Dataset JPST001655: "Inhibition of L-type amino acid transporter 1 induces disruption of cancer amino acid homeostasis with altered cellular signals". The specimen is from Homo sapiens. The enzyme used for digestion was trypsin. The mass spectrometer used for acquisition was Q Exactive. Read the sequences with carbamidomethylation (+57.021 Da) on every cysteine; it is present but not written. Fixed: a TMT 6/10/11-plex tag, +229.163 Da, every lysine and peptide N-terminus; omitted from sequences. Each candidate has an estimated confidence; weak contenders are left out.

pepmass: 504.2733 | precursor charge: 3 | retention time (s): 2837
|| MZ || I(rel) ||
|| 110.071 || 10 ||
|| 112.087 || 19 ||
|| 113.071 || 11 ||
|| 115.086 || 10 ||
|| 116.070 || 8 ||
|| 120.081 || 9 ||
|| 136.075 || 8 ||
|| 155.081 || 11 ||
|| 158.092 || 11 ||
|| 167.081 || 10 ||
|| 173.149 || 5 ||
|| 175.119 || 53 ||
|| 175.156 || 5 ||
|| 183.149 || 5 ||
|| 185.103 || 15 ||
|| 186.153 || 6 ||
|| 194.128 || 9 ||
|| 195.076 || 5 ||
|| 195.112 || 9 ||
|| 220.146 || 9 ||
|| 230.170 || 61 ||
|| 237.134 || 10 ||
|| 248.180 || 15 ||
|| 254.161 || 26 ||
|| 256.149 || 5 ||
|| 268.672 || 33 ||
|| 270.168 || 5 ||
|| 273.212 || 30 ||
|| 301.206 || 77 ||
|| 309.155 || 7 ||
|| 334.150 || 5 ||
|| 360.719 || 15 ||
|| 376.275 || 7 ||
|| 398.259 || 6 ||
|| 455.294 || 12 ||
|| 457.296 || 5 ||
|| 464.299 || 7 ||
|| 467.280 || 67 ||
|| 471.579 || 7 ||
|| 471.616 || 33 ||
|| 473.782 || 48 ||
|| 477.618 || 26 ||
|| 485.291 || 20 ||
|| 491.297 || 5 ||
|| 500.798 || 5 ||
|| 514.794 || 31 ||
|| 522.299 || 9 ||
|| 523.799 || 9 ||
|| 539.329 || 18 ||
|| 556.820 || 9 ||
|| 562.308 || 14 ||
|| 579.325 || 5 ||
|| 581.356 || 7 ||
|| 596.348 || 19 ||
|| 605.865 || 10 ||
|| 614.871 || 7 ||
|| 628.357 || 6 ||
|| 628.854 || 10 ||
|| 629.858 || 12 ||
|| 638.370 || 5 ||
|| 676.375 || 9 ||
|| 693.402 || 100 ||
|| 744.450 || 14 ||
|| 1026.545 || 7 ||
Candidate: APS(+79.97)PRPGPGPLR
Assignment confidence: 99%
PTMs: phosphorylation on S3 | Formula: C61[13C]4H109N19[15N]O19P | Bonds covered: 7 of 11 | Source protein: RelA-associated inhibitor (PPP1R13L, Q8WUF5) | Species: Homo sapiens | Neutral mass: 1509.798 Da | Order not shown by the fragments: P4-R5, P8-L11
Peak annotations:
imm. R-NH3: 112.087
int. PG: 155.081
y1-NH3: 158.092
y1: 175.119
intact tag: 230.170
int. PR: 254.161
y5++: 270.168
a1: 273.212
b1: 301.206
int. PGPG: 309.155
b5-H3PO4++: 360.719
b2: 398.259
b3-H3PO4: 467.280
parent-H3PO4+++: 471.616
y9++: 473.782
b9-H3PO4++: 514.794
y5-NH3: 522.299
y5: 539.329
y11-H3PO4++: 556.820
int. PRPGPG: 562.308
y6-NH3: 579.325
y6: 596.348
y7-NH3: 676.375
y7: 693.402